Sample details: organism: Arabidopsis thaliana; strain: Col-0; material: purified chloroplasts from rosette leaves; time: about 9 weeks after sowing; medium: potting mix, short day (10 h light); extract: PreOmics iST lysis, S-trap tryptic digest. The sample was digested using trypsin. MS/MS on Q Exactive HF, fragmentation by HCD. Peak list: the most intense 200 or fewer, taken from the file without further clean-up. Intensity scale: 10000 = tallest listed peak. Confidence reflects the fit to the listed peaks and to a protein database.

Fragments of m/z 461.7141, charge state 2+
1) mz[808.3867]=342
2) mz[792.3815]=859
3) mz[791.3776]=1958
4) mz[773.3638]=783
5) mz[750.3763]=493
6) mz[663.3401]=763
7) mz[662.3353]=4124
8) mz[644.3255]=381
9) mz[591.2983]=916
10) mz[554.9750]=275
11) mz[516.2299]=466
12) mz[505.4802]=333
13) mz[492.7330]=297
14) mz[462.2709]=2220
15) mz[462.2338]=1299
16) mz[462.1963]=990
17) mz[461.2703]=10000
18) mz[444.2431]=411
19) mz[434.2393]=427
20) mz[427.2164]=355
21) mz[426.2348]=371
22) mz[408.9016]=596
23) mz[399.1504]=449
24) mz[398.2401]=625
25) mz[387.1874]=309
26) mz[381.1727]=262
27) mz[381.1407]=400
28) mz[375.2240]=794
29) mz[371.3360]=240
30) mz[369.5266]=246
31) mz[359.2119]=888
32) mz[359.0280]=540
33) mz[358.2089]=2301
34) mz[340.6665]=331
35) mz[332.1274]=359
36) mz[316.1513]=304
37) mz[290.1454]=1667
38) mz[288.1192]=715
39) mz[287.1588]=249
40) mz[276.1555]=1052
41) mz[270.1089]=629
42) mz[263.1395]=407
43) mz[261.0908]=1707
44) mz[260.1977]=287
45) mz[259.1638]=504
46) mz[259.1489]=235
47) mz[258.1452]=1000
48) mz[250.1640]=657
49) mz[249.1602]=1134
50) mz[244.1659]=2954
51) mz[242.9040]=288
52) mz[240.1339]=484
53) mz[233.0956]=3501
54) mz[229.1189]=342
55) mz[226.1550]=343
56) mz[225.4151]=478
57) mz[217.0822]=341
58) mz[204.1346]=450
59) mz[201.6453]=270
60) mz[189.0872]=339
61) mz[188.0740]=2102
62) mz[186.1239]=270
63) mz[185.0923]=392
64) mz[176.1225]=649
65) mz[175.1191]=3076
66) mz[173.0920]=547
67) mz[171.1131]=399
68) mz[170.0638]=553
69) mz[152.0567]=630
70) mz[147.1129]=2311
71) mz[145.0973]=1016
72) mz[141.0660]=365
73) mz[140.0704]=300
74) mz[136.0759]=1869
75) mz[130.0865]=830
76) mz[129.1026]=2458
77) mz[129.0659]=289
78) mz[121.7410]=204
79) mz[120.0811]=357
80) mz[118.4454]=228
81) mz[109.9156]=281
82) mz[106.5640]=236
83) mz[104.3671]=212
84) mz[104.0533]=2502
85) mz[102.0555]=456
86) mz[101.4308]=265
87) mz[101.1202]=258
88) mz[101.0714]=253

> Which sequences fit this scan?
MEASEVEK (prob. 0.99)

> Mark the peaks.
102.0555 = Imm-E, 104.0533 = Imm-M, 129.1026 = y1-H2O, 130.0865 = y1-NH3, 147.1129 = y1, 233.0956 = a2, 258.1452 = y2-H2O, 259.1489 = y2-H2O isotope, 261.0908 = b2, 270.1089 = int(EAS-H2O), 276.1555 = y2, 288.1192 = int(EAS), 316.1513 = int(SEV), 332.1274 = b3, 375.2240 = y3, 387.1874 = y7-H2O++, 591.2983 = y5, 644.3255 = y6-H2O, 662.3353 = y6, 663.3401 = y6 isotope, 773.3638 = y7-H2O, 791.3776 = y7, 792.3815 = y7 isotope

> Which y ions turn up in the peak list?
y1, y2, y3, y5, y6 and y7.